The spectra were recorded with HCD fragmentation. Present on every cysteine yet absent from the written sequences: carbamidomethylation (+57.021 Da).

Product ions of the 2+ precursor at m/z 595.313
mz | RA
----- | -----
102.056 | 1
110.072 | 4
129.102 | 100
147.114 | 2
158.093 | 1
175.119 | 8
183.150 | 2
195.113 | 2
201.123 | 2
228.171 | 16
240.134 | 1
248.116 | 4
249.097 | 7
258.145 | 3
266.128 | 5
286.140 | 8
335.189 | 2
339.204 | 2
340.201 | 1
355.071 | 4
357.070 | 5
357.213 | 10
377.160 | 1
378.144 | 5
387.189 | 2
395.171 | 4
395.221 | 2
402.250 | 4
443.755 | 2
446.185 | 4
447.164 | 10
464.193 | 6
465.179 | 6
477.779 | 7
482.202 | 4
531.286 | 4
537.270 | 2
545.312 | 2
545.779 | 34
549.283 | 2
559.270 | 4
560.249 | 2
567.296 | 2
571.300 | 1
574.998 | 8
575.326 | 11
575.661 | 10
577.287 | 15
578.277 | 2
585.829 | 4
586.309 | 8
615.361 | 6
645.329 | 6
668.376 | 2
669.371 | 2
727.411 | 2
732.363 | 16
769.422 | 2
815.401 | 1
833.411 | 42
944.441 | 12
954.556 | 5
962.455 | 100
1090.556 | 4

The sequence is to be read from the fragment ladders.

The precursor is at m/z 595.313, its charge is 2+, and its neutral mass is 1188.611 Da.

y-ion series, C-terminus onward, starting at 19.018 (water plus a proton):
y1 175.119: +156.101 = R
y3 402.250: +227.131 = tentatively A + R, or L/I + N, or Q + V, order unknown
y4 531.286: +129.036 = E
y5 645.329: +114.043 = N
y6 732.363: +87.034 = S
y7 833.411: +101.048 = T
y8 962.455: +129.044 = E
y9 1090.556: +128.101 = K
Remaining mass between the last y ion and MH+: 99.06 = V

b series, N-terminal residue first, counted from a proton (1.007):
b2 228.171: +227.164 = tentatively K + V, order unknown
b3 357.213: +129.042 = E

What the steps support is VKETSNE[227.131 Da]R; they leave the rest open.

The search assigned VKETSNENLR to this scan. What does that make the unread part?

227.131 = NL (calculated 227.127)
Its calculated mass is 1188.610 Da, and the precursor gives 1188.611.

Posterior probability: 99%
Explained peaks: 175.119 is y1, 402.250 is y3, 531.286 is y4, 645.329 is y5, 732.363 is y6, 833.411 is y7, 962.455 is y8, 1090.556 is y9, 545.779 is y9 2+, 228.171 is b2, 357.213 is b3, 158.093 is y1-NH3, 815.401 is y7-H2O, 944.441 is y8-H2O, 537.270 is y9-NH3 2+, 339.204 is b3-H2O, 586.309 is precursor-H2O 2+, 240.134 is int(KE-H2O), 258.145 is int(KE), 102.056 is E immonium